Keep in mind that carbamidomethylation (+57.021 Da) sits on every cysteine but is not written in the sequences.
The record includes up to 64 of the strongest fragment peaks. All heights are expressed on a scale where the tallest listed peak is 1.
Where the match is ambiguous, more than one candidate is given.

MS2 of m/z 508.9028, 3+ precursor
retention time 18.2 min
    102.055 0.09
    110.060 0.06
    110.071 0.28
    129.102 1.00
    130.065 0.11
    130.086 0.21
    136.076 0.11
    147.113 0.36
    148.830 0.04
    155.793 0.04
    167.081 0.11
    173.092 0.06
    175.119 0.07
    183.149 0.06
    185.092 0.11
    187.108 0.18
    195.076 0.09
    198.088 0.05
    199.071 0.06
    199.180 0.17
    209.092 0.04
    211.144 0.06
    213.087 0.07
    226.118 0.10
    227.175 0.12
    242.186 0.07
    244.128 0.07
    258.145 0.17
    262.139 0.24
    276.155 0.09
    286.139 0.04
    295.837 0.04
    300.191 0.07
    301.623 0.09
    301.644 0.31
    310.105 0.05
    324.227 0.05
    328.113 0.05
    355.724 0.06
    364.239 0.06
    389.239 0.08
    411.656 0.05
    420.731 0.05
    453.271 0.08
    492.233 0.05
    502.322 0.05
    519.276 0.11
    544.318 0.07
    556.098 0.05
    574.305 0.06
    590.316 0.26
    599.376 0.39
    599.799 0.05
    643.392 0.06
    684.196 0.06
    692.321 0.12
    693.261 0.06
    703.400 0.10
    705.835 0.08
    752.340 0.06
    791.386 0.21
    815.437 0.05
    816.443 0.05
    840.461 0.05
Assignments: y1-H2O (129.102); y1 (147.113); H immonium (110.071); y6 (590.316); y2 (262.139); y1-NH3 (130.086); SGI internal (258.145); a2 (185.092); y5 (519.276); y7 (703.400); E immonium (102.055); b2-H2O (195.076); y2-H2O (244.128); b2 (213.087); y8 (840.461); b3 (328.113); y8++ (420.731); b7++ (411.656); b3-H2O (310.105); GID internal (286.139)
Hits:
* (+26.02)-EGDDQNHIASGIDK: 80%

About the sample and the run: The peptides come from proteins digested with trypsin. Peptides were fragmented with HCD and the spectra were recorded on Q Exactive HF-X.